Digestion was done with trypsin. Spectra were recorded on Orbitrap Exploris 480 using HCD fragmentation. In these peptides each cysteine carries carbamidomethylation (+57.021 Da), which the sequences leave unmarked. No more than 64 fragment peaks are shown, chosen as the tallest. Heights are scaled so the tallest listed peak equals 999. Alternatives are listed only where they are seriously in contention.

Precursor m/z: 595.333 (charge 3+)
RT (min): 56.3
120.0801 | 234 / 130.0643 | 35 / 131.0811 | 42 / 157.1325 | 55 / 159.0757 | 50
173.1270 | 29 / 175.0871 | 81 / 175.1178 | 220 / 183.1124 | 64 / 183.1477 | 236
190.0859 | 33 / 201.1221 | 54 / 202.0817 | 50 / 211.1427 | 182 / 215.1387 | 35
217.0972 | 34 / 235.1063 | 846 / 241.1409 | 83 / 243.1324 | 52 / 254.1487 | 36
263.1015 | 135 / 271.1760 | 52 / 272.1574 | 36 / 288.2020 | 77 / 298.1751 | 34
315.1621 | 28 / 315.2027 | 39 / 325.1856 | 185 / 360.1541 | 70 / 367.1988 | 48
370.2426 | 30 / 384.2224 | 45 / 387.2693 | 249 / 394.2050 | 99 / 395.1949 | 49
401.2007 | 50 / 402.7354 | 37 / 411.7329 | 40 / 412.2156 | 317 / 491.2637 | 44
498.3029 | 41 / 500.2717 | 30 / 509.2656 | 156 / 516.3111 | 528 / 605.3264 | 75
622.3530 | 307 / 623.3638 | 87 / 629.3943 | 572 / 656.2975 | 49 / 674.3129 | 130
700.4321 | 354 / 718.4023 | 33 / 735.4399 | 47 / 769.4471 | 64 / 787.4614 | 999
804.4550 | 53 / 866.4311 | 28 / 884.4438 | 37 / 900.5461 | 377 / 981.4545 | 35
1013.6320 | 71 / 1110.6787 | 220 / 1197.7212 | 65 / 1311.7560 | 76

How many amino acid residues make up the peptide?
It has 16 residues.

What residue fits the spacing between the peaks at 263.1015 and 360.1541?
Measured gap 97.0526 versus residue mass 97.0528: a match to proline (P).

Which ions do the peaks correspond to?
immonium F 120.0801
int(SA-CO) 131.0811
int(SA) 159.0757
int(IS-CO) 173.1270
y1 175.1178
int(IS-H2O) 183.1124
int(PL-CO) 183.1477
int(IS) 201.1221
int(NS) 202.0817
int(PL) 211.1427
int(IE-CO) 215.1387
a2 235.1063
int(IE) 243.1324
int(ISA-H2O) 254.1487
b2 263.1015
y2-NH3 271.1760
int(ISA) 272.1574
y2 288.2020
int(SPI) 298.1751
int(LNS) 315.1621
y5++ 315.2027
int(PLN) 325.1856
b3 360.1541
y3-NH3 370.2426
y3 387.2693
int(SAIE) 401.2007
int(PLNS) 412.2156
y4-H2O 498.3029
int(PLNSP) 509.2656
y4 516.3111
int(PLNSPI) 622.3530
y5 629.3943
b6-H2O 656.2975
b6 674.3129
y6 700.4321
y7-H2O 769.4471
y7 787.4614
b8-H2O 866.4311
b8 884.4438
y8 900.5461
y9 1013.6320
y10 1110.6787
y11 1197.7212
y12 1311.7560

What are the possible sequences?
DFPLNSPIISAIEVIR
Probability: 99%

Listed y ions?
y1, y2, y3, y4, y5, y6, y7, y8, y9, y10, y11 and y12.

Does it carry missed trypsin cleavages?
There are none.

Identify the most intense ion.
The identity of the m/z 787.4614 peak is y7: the last 7 residues (SAIEVIR), charge 1+.